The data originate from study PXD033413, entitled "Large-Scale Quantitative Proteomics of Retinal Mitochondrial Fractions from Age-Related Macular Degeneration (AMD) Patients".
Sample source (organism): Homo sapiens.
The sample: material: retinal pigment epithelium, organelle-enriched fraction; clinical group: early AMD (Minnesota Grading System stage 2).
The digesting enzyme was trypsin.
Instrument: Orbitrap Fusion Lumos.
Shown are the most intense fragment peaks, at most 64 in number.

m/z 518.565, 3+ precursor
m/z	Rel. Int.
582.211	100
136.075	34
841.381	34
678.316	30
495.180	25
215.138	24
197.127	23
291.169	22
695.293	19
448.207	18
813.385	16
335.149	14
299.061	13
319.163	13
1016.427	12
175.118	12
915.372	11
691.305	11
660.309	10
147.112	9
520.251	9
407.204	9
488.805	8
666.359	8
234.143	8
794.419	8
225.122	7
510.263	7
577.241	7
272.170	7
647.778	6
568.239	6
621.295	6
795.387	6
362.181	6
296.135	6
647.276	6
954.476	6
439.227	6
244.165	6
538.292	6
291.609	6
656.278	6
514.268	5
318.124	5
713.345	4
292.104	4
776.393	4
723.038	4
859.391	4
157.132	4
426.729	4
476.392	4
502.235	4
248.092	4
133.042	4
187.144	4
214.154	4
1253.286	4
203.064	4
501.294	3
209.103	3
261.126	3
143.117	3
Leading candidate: ELSAHTGYLSC(cam)C(cam)R
Match confidence: firm
Modifications: carbamidomethylation on C11 and carbamidomethylation on C12
Backbone bonds with an ion: 9 of 12
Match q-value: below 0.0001
Stretches of unproven order: E1-L2, S3-A4, G7-Y8
Peak assignments:
y1 +R	175.12
y2 +C(cam)	335.15
y3 +C(cam)	495.18
y3^2	248.09
y4 +S	582.21
y4^2	291.61
y5 +L	695.29
y7 +GY	915.37
y8 +T	1016.43
y9^2 +H	577.24
y11^2 +SA	656.28
b8	859.39
y2-NH3	318.12
y9-H2O^2	568.24
y11-H2O^2	647.28
b2-H2O	225.12
b5-H2O	520.25
b6-H2O	621.30
b7-H2O	678.32
b8-H2O	841.38
b9-H2O	954.48
a2	215.14
internal-AH	209.10
internal-SAH	296.14
immonium C(cam)	133.04
immonium Y	136.08
y11-H2O^2 iso1	647.78